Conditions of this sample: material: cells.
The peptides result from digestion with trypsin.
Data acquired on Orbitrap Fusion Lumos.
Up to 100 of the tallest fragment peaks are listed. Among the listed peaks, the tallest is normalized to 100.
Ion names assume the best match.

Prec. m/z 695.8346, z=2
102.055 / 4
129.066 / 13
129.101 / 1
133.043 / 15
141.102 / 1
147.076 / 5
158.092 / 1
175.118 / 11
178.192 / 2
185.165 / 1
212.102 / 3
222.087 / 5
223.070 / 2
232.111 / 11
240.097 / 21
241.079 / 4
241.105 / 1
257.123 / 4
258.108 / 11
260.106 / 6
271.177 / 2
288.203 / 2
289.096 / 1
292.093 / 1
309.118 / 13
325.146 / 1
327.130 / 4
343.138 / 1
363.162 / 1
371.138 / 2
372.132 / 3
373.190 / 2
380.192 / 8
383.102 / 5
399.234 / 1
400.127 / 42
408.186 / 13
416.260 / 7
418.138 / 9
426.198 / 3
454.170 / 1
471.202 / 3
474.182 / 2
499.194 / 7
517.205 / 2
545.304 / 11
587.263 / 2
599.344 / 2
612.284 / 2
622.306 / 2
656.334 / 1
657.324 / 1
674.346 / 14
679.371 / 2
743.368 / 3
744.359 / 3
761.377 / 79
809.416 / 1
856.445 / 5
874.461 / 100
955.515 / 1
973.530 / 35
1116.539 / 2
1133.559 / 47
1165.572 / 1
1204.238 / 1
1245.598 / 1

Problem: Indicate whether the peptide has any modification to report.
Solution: Yes - carbamidomethylation on C3.

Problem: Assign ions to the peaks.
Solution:
mz,ion
175.118,y1
288.203,y2
416.260,y3
545.304,y4
674.346,y5
761.377,y6
874.461,y7
973.530,y8
1133.559,y9
258.108,b2
418.138,b3
517.205,b4
158.092,y1-17
271.177,y2-17
399.234,y3-17
656.334,y5-18
657.324,y5-17
743.368,y6-18
856.445,y7-18
955.515,y8-18
1116.539,y9-17
622.306,y10-18^2
240.097,b2-18
241.079,b2-17
400.127,b3-18
499.194,b4-18
612.284,b5-18
102.055,a1
232.111,internal C[Carbamidomethyl]V-28
260.106,internal C[Carbamidomethyl]V
289.096,internal QC[Carbamidomethyl]
373.190,internal C[Carbamidomethyl]VL
474.182,internal SEEQ
133.043,C(cam) immonium

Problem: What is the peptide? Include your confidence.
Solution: EQC[Carbamidomethyl]VLSEEQIR (99%)

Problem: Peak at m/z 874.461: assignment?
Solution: m/z: 874.461 | Ion: y7 | Description: the last 7 residues (LSEEQIR), charge 1+

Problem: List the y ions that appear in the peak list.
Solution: y1, y2, y3, y4, y5, y6, y7, y8 and y9.